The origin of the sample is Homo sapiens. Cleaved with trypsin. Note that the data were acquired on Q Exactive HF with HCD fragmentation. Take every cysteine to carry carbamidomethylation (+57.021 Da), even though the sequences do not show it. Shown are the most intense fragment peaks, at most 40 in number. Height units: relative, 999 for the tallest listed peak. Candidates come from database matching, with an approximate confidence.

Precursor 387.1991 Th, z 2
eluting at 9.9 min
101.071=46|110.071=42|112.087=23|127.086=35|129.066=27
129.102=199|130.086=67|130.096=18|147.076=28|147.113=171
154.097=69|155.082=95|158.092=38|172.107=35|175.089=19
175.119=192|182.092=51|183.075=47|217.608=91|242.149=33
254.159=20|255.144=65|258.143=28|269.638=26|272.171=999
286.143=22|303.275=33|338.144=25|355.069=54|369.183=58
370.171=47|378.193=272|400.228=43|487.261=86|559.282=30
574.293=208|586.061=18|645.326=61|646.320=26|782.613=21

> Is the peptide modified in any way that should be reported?
No, there is none to report.

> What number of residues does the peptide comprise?
A total of 7 residues.

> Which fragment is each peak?
175.119: y1 +R
272.171: y2 +P
400.228: y3 +Q
487.261: y4 +S
574.293: y5 +S
645.326: y6 +A
158.092: y1-17
254.159: y2-18
255.144: y2-17
182.092: b2-18
183.075: b2-17
101.071: a1
172.107: a2
378.193: prec-18^2+
112.087: imm. R-17

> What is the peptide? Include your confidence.
#1 QASSQPR (high, 99%)